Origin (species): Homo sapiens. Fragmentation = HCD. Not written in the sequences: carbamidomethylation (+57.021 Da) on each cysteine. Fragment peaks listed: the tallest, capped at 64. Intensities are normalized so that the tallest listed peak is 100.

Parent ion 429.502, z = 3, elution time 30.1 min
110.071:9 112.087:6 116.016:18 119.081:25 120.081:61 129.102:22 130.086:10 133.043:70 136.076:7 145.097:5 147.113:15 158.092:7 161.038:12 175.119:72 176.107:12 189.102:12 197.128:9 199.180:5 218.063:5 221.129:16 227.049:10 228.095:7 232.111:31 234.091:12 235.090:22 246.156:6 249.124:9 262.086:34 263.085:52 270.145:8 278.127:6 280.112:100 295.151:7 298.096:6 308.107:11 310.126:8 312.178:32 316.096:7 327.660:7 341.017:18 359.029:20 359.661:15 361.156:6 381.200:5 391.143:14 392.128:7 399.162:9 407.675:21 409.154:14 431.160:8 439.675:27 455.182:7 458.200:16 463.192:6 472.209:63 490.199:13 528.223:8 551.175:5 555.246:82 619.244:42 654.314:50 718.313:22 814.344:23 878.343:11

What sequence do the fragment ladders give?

Neutral precursor mass: 1285.484 Da, from m/z 429.502 at charge 3+.

We read the y series from the C-terminus, starting from water plus a proton (19.018):
y1 175.119: +156.101 = R
y2 312.178: +137.059 = H
y3 472.209: +160.031 = C(+57.02)
y4 619.244: +147.035 = M(+15.99)
y5 718.313: +99.069 = V
y6 878.343: +160.030 = C(+57.02)
Gap between the last y ion and the whole peptide (MH+): 408.15 = residues left unassigned

In the b series, reading runs from the N-terminus and begins at a proton (1.007):
b2 308.107: +307.100 = possibly C(+57.02) + F (order not shown)
b3 409.154: +101.047 = T

What the steps support is <gap 307.100>TCVM(+15.99)CHR; they leave the rest open.

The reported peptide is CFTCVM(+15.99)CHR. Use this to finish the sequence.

307.100 = C(+57.02)F (calculated 307.099)
Total: 1285.482 Da calculated, 1285.484 Da from the precursor.

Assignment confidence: 0.99
Explained peaks:
175.119: y1 +R
312.178: y2 +H
472.209: y3 +C
619.244: y4 +M(+15.99)
310.126: y4^2+
718.313: y5 +V
359.661: y5^2+
878.343: y6 +C
439.675: y6^2+
490.199: y7^2+ +T
308.107: b2 +CF
409.154: b3 +T
158.092: y1-NH3
295.151: y2-NH3
455.182: y3-NH3
228.095: y3-NH3^2+
555.246: y4-CH4SO
278.127: y4-CH4SO^2+
654.314: y5-CH4SO
327.660: y5-CH4SO^2+
814.344: y6-CH4SO
407.675: y6-CH4SO^2+
431.160: y6-NH3^2+
458.200: y7-CH4SO^2+
391.143: b3-H2O
551.175: b4-H2O
133.043: a1
280.112: a2
221.129: internal-FT-CO
234.091: internal-TC-CO
249.124: internal-FT
262.086: internal-TC
298.096: internal-CH
361.156: internal-TCV
110.071: imm H
112.087: imm R-NH3
120.081: imm F